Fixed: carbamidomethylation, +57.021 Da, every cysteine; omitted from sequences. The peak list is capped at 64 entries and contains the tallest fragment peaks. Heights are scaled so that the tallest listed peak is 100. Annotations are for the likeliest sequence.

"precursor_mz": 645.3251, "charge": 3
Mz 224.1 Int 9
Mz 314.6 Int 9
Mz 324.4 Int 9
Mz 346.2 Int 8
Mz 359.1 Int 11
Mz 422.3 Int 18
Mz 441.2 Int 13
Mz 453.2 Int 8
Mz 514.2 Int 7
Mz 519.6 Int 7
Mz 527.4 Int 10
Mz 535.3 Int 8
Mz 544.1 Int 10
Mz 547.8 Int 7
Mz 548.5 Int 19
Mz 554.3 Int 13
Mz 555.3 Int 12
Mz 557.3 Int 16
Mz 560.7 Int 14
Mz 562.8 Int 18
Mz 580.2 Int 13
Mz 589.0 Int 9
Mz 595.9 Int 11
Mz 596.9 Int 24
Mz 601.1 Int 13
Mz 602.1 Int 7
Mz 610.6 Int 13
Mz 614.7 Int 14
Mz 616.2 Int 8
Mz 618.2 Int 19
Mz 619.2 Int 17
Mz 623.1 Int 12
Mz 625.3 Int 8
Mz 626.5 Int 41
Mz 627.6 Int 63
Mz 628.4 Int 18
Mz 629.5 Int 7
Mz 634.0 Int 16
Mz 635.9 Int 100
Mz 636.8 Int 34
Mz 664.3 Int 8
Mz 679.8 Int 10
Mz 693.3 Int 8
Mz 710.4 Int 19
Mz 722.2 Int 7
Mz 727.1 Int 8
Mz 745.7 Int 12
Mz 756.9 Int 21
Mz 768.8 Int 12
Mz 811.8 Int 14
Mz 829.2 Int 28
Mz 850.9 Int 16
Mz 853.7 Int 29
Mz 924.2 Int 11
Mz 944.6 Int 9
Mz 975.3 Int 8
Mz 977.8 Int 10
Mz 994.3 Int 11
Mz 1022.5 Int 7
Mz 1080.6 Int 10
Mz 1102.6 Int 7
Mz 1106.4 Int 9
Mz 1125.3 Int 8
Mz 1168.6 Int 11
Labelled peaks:
mz,ion
422.3,y_3
527.4,b_9++
535.3,y_4
627.6,b_11-H2O++
635.9,b_11++
756.9,b_13++
853.7,y_14++
Sequences that fit:
* VEEDQPILEAFQLM[+15.9949]QK	very likely, 90%
Theoretical neutral mass: 1932.9503 Da
Precursor error: +1.6 ppm
Explained intensity: 26%
Bonds covered: 5 of 15
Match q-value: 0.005
Source protein: CBS domain-containing protein (KP509_25G070800, A0A8T2RRG6)
Location: 255-270
Taxon: Ceratopteris richardii
Measured neutral mass: 1932.953 Da
Residues the ladder does not order: V1-E2, E3-E9, A10-F11, M14-K16

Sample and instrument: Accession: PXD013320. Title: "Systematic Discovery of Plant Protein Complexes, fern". The biological source of the sample is Ceratopteris richardii. Frozen fronds powdered, extracted in Tris/NaCl/NP40 buffer, fractionated by SEC (BioSep SEC-s4000), SP3 bead digestion with trypsin, C18 desalting, Orbitrap Fusion data-dependent CID, 75 min gradient. The sample: run type: fraction series; material: frond extract; extract: native extract, size exclusion chromatography. Protease used: trypsin. Instrument used: Orbitrap Fusion. Fragment tolerance: 0.5 m/z.